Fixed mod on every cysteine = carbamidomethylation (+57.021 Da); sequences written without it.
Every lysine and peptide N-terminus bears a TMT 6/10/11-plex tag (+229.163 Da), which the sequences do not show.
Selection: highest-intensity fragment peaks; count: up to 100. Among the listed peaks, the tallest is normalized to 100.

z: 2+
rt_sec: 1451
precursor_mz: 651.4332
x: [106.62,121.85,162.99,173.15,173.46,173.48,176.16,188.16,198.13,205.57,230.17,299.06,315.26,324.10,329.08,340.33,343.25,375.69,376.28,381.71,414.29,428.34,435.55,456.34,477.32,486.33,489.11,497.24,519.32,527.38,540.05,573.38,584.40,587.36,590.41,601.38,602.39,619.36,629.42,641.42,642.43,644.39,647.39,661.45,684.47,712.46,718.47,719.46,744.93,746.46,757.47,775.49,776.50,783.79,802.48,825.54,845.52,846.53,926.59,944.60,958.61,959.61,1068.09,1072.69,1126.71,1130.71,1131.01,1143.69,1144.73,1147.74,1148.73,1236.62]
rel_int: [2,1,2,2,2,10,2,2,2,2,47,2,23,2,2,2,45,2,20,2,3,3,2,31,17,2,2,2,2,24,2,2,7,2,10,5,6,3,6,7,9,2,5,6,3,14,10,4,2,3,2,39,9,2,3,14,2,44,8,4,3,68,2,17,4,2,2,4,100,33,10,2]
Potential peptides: {"ILAGGALTK": 0.99}
PTMs: only the fixed ones | Calculated monoisotopic mass: 1300.8484 Da | Bond coverage: 8 of 8 | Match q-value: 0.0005 | Observed mass: 1300.852 Da | Order not shown by the fragments: none
Assignments: y8 at 959.61, tag ion at 230.17, b1 at 343.25, y7 at 846.53, y6 at 775.49, b2 at 456.34, b3 at 527.38, a1 at 315.26, y1 at 376.28, y2 at 477.32, b7 at 825.54, b6 at 712.46, y5 at 718.47, y3 at 590.41, precursor-H2O++ at 642.43, b8 at 926.59, b5 at 641.42, b4 at 584.40, y4 at 661.45, a2 at 428.34, a6 at 684.47, y3-NH3 at 573.38

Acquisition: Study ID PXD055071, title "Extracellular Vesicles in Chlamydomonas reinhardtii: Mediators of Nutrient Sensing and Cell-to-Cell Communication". The specimen is from Chlamydomonas reinhardtii. Protein digestion was performed with trypsin. Instrument: Orbitrap Fusion (fragmentation by HCD).